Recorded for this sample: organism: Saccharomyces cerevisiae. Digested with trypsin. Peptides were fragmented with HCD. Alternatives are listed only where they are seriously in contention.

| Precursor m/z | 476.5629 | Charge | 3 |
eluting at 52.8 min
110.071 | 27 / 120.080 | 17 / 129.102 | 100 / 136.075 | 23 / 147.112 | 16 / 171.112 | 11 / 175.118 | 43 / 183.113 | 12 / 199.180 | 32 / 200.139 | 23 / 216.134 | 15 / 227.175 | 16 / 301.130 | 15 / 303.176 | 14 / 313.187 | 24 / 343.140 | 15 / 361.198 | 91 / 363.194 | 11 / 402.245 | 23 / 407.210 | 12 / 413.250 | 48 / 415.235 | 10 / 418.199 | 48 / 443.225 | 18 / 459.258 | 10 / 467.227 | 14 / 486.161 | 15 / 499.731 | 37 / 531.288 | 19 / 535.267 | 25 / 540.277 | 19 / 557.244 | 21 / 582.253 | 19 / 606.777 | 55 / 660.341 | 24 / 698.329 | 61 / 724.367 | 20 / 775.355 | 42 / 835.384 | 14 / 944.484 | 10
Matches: {"SKVDYHYQTMR": "near certain, 99%"}
Molecular formula: C62H94N18O19S
Monoisotopic mass: 1426.6663 Da
Mass error: +0.4 ppm
Cleavages seen: 8 of 10
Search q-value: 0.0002
Measured neutral mass: 1426.667 Da
Residues the ladder does not order: S1-K2, T9-M10
Peaks accounted for: {"immonium H": 110.071, "immonium Y": 136.075, "y1": 175.118, "b2": 216.134, "y3": 407.210, "y6^2": 418.199, "y7^2": 499.731, "y4": 535.267, "y8^2": 557.244, "y9^2": 606.777, "y5": 698.329, "y6": 835.384}